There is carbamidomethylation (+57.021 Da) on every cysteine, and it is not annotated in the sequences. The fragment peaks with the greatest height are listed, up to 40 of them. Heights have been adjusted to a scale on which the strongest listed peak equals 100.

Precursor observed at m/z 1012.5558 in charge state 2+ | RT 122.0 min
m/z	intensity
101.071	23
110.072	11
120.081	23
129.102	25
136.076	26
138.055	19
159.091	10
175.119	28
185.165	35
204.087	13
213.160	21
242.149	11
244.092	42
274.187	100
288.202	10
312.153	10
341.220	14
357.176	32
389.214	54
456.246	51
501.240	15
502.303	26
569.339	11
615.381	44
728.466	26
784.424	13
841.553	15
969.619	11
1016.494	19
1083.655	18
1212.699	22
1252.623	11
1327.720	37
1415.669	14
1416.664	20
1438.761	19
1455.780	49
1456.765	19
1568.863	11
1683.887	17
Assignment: VIQDIQDENQLLLIDVR
Chance of being right: 99%
Precursor mass error: +1.0 ppm; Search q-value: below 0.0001; Protein match: Syntaxin-11 (Stx11, Q9D3G5); Taxon: Mus musculus; Neutral mass: 2023.097 Da
Fragment assignments: 101.07 = immonium Q, 175.12 = y1, 185.17 = a2, 213.16 = b2, 242.15 = internal IQ, 244.09 = internal QD, 274.19 = y2, 341.22 = b3, 357.18 = internal IQD, 389.21 = y3, 456.25 = b4, 502.30 = y4, 615.38 = y5, 728.47 = y6, 841.55 = y7, 969.62 = y8, 1083.66 = y9, 1212.70 = y10, 1327.72 = y11, 1438.76 = y12-NH3, 1455.78 = y12, 1568.86 = y13, 1683.89 = y14

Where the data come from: organism=Mus musculus. Conditions of this sample: genotype: wild type; material: lung; extract: integral membrane fraction (carbonate-extracted); time: adult. The digest was prepared with trypsin.